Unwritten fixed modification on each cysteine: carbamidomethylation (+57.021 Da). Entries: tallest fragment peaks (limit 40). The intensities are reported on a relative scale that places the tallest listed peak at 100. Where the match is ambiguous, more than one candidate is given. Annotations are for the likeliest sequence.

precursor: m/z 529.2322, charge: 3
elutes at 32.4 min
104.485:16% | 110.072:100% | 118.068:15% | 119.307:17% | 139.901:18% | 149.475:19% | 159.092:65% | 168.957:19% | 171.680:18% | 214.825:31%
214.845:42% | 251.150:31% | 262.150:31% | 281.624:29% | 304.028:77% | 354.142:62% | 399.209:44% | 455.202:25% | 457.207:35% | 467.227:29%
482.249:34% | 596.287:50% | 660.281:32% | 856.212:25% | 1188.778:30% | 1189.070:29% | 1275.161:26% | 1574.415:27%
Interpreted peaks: 110.072 is immonium H, 159.092 is immonium W, 262.150 is y2, 354.142 is b3, 399.209 is y3, 457.207 is y11+++, 467.227 is b4, 482.249 is y4-CH4SO, 596.287 is y5-CH4SO, 660.281 is y5
Peptide candidates:
- SEHLESGWNM[Oxidation]HSR - 0.90
Chemical formula: C65H96N22O23S
Theoretical neutral mass: 1584.6739 Da
Share of listed intensity explained: 49%
Backbone bonds with an ion: 6 of 12
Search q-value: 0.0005
Precursor neutral mass: 1584.675 Da
Residues the ladder does not order: S1-E2, E5-W8, N9-M10, S12-R13

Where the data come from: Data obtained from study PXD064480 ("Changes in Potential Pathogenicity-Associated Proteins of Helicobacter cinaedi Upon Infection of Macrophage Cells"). Sample source (organism): Helicobacter cinaedi CCUG 18818 = ATCC BAA-847. Recorded for this sample: strain: ATCC BAA-847. Proteins were digested with trypsin. What were the spectra measured on? Q Exactive HF.